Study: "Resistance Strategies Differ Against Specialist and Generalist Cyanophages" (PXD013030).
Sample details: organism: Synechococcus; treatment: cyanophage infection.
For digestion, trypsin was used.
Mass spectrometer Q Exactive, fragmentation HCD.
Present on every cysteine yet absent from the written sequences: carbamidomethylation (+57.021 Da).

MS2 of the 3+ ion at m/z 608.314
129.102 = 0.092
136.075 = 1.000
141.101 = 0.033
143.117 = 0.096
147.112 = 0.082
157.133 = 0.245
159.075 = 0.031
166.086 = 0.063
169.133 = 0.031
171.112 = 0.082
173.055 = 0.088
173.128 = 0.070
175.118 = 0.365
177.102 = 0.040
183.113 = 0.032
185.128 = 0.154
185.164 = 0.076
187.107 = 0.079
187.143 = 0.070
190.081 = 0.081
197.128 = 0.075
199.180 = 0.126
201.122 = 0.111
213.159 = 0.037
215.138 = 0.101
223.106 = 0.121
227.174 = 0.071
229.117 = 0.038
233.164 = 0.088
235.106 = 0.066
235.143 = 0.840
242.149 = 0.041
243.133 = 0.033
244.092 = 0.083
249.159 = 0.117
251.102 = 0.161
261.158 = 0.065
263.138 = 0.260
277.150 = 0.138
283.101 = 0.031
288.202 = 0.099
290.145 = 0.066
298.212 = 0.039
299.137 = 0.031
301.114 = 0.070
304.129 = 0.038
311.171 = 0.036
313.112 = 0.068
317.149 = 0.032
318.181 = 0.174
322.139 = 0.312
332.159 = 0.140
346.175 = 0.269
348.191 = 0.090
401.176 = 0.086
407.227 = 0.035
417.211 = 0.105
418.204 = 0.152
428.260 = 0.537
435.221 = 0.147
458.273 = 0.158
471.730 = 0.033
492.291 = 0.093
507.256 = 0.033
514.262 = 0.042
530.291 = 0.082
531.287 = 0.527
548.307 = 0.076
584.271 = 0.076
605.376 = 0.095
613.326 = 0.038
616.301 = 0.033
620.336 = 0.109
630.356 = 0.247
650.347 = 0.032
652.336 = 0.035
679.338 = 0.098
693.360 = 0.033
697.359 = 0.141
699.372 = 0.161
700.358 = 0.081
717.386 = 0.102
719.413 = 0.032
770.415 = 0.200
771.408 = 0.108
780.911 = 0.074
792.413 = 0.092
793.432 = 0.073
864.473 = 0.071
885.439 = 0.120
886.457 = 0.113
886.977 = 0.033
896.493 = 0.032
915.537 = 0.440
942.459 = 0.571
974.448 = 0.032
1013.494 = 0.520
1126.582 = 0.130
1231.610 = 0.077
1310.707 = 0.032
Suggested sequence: YVSYALLAGDAS[Dehydrated]VLQDR
Confidence: 70%
Runners-up: YVSYALLAGD[Dehydrated]ASVLQDR [15%]
The doubt is over which residue is modified.
Annotated peaks under the best match: 136.075 [immonium Y], 157.133 [int(AL-CO)], 173.055 [int(GD)], 175.118 [y1], 185.128 [int(AL)], 185.164 [int(VL-CO)], 187.107 [int(VS)], 199.180 [int(LL-CO)], 213.159 [int(VL)], 223.106 [int(SY-CO)], 227.174 [int(LL)], 235.106 [int(YA)], 235.143 [a2], 242.149 [int(LQ)], 244.092 [int(QD)], 251.102 [int(SY)], 263.138 [b2], 290.145 [y2], 298.212 [int(ALL)], 304.129 [int(SYA-H2O)], 313.112 [int(GDAS[Dehydrated])], 322.139 [int(SYA)], 332.159 [b3-H2O], 348.191 [int(YAL)], 401.176 [y3-NH3], 418.204 [y3], 435.221 [int(SYAL)], 471.730 [y9++], 507.256 [y10++], 514.262 [y4-NH3], 531.287 [y4], 584.271 [b5], 613.326 [y5-NH3], 620.336 [y12++], 630.356 [y5], 679.338 [b6-H2O], 697.359 [b6], 699.372 [y6], 770.415 [y7], 780.911 [y15++], 885.439 [y8], 942.459 [y9], 1013.494 [y10], 1126.582 [y11], 1310.707 [y13]